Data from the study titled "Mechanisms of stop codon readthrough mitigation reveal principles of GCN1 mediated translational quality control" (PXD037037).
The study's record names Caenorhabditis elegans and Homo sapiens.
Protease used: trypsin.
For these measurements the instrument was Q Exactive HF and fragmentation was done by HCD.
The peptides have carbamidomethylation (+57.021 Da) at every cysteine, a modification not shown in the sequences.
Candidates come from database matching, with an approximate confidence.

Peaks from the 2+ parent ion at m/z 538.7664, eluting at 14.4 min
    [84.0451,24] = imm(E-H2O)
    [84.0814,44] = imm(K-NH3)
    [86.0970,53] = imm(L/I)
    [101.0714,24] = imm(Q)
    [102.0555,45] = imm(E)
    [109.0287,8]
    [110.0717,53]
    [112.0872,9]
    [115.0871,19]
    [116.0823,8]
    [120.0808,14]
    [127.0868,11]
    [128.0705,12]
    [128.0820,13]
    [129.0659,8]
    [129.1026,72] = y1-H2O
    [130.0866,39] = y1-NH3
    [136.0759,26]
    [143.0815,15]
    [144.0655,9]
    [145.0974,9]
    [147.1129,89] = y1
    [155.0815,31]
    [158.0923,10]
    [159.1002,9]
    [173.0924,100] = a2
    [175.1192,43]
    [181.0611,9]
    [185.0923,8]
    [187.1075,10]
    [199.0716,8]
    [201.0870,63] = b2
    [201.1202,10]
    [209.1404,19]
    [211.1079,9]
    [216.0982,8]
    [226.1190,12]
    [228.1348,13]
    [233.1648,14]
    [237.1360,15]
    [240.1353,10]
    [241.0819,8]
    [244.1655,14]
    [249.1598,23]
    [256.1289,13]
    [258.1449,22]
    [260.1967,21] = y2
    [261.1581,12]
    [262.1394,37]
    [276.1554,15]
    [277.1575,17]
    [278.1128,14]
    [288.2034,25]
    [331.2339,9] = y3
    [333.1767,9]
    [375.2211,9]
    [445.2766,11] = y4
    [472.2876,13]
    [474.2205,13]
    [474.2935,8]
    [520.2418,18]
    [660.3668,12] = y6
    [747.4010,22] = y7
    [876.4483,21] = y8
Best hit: AEESSQNALK
Probability: 0.99
Modifications: none
Molecular formula: C43H73N13O19
Calculated monoisotopic mass: 1075.5146 Da
Mass error: +3.4 ppm
Intensity explained: 47%
Bonds covered: 7 of 9
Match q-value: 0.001
Organism: Caenorhabditis elegans
Neutral mass: 1075.518 Da